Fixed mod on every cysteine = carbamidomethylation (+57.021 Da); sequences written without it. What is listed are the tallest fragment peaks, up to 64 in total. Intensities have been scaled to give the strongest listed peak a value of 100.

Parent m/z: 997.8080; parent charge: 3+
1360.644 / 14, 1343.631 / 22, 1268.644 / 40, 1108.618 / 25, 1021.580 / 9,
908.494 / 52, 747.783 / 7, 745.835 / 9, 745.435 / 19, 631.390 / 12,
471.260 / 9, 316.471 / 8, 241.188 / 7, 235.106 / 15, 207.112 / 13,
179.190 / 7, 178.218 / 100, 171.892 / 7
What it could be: {"AYAPSGNYVACGGLDNICSIYNLK[+114.0429]TR": 0.90}
Formula: C128H199N37O42S2
Calculated mass: 2990.4015 Da
Mass error: +0.2 ppm
Cleavages seen: 8 of 25
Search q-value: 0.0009
Neutral mass: 2990.402 Da
Specificity: one end was not made by the enzyme
Residues whose order the peaks leave open: A1-Y2, P4-I17, L23-R26
Labelled peaks: y4 at 631.39, y5 at 745.44, y6 at 908.49, y7 at 1021.58, y8 at 1108.62, y9 at 1268.64, y23 2+ at 1343.63, b2 at 235.11, a2 at 207.11

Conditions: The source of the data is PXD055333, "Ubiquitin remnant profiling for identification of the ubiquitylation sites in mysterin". Organism: Homo sapiens. Protease used: trypsin. Peptides were fragmented with HCD and the spectra were recorded on Orbitrap Fusion Lumos.